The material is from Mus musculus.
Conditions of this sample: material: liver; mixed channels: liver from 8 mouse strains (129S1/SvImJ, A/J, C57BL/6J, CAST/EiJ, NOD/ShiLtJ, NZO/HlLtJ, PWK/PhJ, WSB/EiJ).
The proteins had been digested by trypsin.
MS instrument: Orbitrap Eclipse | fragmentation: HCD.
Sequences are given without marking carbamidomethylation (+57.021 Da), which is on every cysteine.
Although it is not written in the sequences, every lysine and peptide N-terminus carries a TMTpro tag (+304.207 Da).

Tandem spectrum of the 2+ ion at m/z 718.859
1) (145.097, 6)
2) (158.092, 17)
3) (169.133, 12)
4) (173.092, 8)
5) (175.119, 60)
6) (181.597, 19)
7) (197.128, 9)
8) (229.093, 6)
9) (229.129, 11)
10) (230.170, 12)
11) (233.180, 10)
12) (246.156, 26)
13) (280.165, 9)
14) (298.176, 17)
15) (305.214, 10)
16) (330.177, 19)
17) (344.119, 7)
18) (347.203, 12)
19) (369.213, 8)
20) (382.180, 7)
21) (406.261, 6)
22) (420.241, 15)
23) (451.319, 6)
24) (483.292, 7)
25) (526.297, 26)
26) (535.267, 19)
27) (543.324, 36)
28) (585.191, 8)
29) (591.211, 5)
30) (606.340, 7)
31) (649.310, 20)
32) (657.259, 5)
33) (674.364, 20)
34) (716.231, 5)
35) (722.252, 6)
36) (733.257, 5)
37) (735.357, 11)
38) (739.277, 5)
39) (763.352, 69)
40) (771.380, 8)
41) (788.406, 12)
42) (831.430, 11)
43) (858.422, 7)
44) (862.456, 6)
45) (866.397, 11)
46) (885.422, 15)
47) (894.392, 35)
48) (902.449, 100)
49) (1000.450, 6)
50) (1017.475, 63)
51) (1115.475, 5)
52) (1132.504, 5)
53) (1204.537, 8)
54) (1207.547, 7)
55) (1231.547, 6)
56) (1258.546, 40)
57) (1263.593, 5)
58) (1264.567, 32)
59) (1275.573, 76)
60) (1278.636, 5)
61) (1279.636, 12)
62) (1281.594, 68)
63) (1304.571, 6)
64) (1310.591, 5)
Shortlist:
1) DDNNMPVTAR | very high
PTMs: only the fixed ones; Chemical formula: C52[13C]7H98N16[15N]2O21S; Matched intensity: 63%; Bonds covered: 8 of 9; Protein's organism: Mus musculus; Observed mass: 1435.703 Da; Residues whose order the peaks leave open: P6-V7
Explained peaks:
ion	m/z
int(TA-CO)	145.10
y1-NH3	158.09
int(PV-CO)	169.13
int(TA)	173.09
y1	175.12
int(PV)	197.13
int(NN)	229.09
y2-NH3	229.13
y2	246.16
int(PVT-H2O)	280.17
int(PVT)	298.18
cleaved tag	305.21
y3-NH3	330.18
int(DNN)	344.12
y3	347.20
int(PVTA)	369.21
b1	420.24
y5-NH3	526.30
b2	535.27
y5	543.32
b3	649.31
y6	674.36
a4	735.36
b4	763.35
y7-NH3	771.38
y7	788.41
a5	866.40
y8-NH3	885.42
b5	894.39
y8	902.45
y9-NH3	1000.45
y9	1017.48